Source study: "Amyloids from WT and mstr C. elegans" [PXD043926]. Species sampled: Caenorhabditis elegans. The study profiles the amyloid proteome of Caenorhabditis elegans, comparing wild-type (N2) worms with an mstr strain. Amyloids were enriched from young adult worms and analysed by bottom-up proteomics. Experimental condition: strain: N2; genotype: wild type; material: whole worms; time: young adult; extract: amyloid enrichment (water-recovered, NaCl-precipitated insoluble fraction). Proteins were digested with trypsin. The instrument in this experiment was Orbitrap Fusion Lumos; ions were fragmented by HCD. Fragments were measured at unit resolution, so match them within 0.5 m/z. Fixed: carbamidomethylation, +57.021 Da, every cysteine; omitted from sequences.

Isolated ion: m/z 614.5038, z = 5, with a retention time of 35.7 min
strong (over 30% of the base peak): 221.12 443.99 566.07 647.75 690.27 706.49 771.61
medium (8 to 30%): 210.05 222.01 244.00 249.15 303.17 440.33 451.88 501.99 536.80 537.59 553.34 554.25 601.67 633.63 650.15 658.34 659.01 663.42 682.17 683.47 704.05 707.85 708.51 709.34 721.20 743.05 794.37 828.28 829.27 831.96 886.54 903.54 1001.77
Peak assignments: 303.17 [y(2) +QR], 440.33 [y(3) +H], 553.34 [y(4) +L], 682.17 [y(5) +E], 886.54 [y(7) +GF], 443.99 [y(7)(2+)], 536.80 [y(9)(2+) +AD], 658.34 [y(11)(2+) +NE], 707.85 [y(12)(2+) +V], 903.54 [y(15)(2+) +DYL], 249.15 [b(2) +TF], 771.61 [b(14)(2+)], 828.28 [b(15)(2+) +L], 221.12 [a(2)]
Sequences that fit: {"TFGDGVIHVSHIDYLVNEADGFELHQR": "99%"}
Modifications: none | Chemical formula: C137H202N38O43 | Calculated mass: 3067.4788 Da | Mass error: +1.2 ppm | Intensity explained: 41% | Bond coverage: 11 of 26 | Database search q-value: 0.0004 | Protein: Acetyl-CoA hydrolase (acer-1, Q18599) | Position in protein: 193-219 | Measured neutral mass: 3067.483 Da | Residues whose order the peaks leave open: T1-F2, G3-I12, D13-Y14, N17-E18, A19-D20, G21-F22, Q26-R27